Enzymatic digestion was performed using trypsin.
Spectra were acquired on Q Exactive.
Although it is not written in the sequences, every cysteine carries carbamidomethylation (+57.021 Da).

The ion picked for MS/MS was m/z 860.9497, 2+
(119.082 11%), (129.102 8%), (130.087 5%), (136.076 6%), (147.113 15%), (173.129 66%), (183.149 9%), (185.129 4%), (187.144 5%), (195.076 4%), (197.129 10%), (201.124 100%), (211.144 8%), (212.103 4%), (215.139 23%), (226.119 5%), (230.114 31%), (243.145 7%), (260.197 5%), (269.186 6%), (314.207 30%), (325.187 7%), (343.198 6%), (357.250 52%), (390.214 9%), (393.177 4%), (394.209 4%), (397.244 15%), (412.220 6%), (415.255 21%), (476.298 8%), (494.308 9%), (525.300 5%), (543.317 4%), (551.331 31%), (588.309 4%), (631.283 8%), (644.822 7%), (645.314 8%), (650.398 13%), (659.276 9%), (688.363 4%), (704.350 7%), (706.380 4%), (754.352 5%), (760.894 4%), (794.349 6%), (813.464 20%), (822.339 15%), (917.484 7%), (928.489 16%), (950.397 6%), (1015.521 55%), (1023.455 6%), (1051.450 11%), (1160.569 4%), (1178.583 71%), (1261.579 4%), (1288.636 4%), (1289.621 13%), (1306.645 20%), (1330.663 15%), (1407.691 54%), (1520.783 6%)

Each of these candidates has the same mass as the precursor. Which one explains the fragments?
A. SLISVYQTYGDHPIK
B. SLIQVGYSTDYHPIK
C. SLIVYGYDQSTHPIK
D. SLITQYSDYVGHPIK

Candidate D.

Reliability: 0.99
Fragment ions:
y_1 147.113
y_2 260.197
y_3 357.250
y_4 494.308
y_5 551.331
y_6 650.398
y_7 813.464
y_8 928.489
y_9 1015.521
y_10 1178.583
y_11 1306.645
y_12 1407.691
y_12++ 704.350
y_13 1520.783
y_13++ 760.894
b_2 201.124
b_3 314.207
b_4 415.255
b_5 543.317
b_6 706.380
y_1-H2O 129.102
y_1-NH3 130.087
y_4-H2O 476.298
y_10-H2O 1160.569
y_11-H2O 1288.636
y_11-NH3 1289.621
y_11-H2O++ 644.822
y_11-NH3++ 645.314
b_4-H2O 397.244
b_5-H2O 525.300
b_6-H2O 688.363
a_2 173.129
internal-PI-CO 183.149
internal-IT-CO 187.144
internal-IT-H2O 197.129
internal-PI 211.144
internal-TQ-H2O 212.103
internal-IT 215.139
internal-TQ 230.114
internal-ITQ-H2O 325.187
internal-ITQ 343.198
internal-TQY 393.177
immonium Y 136.076